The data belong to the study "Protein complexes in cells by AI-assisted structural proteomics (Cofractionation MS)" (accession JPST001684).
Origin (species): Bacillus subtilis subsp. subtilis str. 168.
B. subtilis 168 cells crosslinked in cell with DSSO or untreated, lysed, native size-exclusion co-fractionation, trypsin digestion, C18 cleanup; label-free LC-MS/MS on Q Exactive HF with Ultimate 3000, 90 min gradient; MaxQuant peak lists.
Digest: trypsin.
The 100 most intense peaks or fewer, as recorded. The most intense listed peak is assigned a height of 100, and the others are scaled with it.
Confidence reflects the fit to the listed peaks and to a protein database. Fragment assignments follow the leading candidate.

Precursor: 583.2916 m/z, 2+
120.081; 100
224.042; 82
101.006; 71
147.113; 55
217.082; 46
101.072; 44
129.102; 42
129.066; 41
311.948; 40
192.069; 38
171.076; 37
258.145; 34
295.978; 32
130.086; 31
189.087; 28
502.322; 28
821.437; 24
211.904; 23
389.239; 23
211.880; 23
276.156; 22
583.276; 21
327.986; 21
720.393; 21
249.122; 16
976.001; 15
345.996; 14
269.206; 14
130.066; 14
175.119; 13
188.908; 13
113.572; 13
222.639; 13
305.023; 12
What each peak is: y1 at 147.113, b2 at 217.082, immonium Q at 101.072, y1-H2O at 129.102, y2-H2O at 258.145, y1-NH3 at 130.086, a2 at 189.087, y4 at 502.322, y7 at 821.437, y3 at 389.239, y2 at 276.156, y6 at 720.393
Call: TDQTSMILEK, probability 99%
Modified residues: none | Elemental formula: C48H84N12O19S | Calculated monoisotopic mass: 1164.5696 Da | Precursor error: -0.9 ppm | Cleavages seen: 7 of 9 | Organism: Bacillus subtilis | Neutral mass: 1164.569 Da | Residues whose order the peaks leave open: T1-D2, S5-M6